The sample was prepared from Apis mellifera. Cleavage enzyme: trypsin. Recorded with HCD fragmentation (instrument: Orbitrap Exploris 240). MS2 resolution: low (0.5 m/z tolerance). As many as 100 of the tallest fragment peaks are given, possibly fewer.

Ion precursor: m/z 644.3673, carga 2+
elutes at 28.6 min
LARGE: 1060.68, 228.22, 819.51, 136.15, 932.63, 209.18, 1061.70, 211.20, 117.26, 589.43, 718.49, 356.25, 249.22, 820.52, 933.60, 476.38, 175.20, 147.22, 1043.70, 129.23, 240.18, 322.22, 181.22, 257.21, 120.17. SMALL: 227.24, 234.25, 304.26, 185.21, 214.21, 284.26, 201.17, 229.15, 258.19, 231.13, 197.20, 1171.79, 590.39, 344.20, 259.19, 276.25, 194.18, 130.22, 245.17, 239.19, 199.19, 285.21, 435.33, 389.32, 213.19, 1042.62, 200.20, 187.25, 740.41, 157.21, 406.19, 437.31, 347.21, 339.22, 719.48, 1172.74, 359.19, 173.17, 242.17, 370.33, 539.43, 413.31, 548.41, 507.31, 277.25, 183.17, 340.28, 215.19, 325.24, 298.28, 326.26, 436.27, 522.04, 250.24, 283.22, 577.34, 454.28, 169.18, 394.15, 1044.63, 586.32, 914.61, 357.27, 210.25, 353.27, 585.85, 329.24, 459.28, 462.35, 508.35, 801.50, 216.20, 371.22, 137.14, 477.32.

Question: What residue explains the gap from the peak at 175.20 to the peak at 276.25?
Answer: A residue mass of 101.05, that of threonine (T), matches the observed gap of 101.05.

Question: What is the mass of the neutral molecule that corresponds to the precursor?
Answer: 1286.720 Da, which is the difference m/z − 1.00728 multiplied by 2.

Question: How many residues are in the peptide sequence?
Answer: The peptide has 11 residues.

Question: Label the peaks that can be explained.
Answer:
- 157.21: y(1)-H2O
- 175.20: y(1)
- 211.20: b(2)-NH3
- 228.22: b(2)
- 276.25: y(2)
- 339.22: b(3)-NH3
- 356.25: b(3)
- 357.27: b(3) 13C
- 389.32: y(3)
- 459.28: y(4)-NH3
- 476.38: y(4)
- 477.32: y(4) 13C
- 585.85: y(10)-H2O²⁺
- 589.43: y(5)
- 590.39: y(5) 13C
- 718.49: y(6)
- 719.48: y(6) 13C
- 801.50: y(7)-H2O
- 819.51: y(7)
- 820.52: y(7) 13C
- 914.61: y(8)-H2O
- 932.63: y(8)
- 933.60: y(8) 13C
- 1042.62: y(9)-H2O
- 1060.68: y(9)
- 1061.70: y(9) 13C

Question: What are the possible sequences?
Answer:
#1 VQQLTELSLTR - 0.99

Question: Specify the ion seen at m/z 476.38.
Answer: The peak at m/z 476.38 is assigned to y(4), which represents the last 4 residues (SLTR), charge 1+.

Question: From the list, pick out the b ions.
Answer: b2 and b3.